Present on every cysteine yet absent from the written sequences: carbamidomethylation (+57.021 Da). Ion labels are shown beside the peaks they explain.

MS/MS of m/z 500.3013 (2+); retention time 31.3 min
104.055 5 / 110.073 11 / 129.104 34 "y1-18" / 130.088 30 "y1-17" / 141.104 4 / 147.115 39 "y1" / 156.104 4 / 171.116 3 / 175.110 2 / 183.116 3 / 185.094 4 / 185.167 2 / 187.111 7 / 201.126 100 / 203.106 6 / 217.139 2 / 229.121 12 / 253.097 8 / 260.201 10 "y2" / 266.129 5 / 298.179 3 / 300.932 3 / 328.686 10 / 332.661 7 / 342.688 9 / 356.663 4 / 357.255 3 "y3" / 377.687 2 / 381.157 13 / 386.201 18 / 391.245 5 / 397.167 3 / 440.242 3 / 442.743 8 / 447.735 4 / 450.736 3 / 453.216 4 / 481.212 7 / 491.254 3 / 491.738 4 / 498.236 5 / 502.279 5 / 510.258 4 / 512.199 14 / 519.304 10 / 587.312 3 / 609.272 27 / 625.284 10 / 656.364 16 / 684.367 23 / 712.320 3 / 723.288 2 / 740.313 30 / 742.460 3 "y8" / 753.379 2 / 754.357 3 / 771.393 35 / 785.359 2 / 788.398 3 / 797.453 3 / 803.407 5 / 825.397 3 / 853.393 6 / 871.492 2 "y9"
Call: KEGAVSAPIK
Match confidence: 99%
Mods: none
Elemental formula: C44H78N12O14
Theoretical neutral mass: 998.5760 Da
Share of listed intensity explained: 19%
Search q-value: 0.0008
Taxon: Brochothrix thermosphacta

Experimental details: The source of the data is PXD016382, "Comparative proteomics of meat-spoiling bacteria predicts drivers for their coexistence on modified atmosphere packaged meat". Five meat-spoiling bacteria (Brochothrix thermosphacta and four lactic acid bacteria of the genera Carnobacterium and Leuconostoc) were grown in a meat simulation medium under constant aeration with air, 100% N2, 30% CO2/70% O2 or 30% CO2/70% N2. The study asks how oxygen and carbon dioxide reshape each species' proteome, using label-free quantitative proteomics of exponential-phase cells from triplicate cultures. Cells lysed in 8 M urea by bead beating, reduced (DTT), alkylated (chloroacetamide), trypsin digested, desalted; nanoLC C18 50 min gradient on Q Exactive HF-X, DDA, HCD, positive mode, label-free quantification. Conditions of this sample: material: bacterial cells; medium: meat simulation medium; time: exponential growth phase. Digestion: trypsin. Spectra were acquired by HCD fragmentation; the instrument was Q Exactive HF-X.